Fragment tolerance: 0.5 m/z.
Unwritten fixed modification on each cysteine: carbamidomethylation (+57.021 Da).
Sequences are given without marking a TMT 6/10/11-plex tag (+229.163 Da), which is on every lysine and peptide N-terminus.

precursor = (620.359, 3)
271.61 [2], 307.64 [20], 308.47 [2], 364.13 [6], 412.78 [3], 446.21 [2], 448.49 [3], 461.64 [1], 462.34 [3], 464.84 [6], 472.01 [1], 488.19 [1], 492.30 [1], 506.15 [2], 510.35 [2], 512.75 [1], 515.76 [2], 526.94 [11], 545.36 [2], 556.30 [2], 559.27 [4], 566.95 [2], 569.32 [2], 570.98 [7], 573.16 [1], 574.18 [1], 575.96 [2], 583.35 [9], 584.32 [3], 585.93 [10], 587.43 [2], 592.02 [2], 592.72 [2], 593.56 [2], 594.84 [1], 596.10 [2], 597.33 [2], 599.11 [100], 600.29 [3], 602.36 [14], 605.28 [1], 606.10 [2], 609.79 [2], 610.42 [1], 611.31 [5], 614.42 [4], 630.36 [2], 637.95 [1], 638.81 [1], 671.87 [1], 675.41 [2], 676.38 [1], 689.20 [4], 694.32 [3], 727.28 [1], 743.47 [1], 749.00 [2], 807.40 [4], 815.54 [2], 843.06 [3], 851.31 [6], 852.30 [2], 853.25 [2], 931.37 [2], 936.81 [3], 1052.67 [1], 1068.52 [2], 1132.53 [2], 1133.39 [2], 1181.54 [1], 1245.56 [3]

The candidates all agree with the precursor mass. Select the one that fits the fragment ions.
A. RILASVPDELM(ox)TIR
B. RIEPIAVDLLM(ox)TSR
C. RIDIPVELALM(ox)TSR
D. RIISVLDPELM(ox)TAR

C, that is, RIDIPVELALM(ox)TSR. Matched fragment ions of the b and y series: 3 for A, 5 for B, 19 for C and 2 for D.

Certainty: 99%
Identified fragments: [(307.64, "b3²⁺"), (364.13, "b4²⁺"), (412.78, "b5²⁺"), (462.34, "b6²⁺"), (526.94, "b7²⁺"), (583.35, "b8²⁺"), (694.32, "y6"), (807.40, "y7"), (843.06, "b13²⁺"), (1132.53, "y10"), (1133.39, "y10 13C"), (1245.56, "y11")]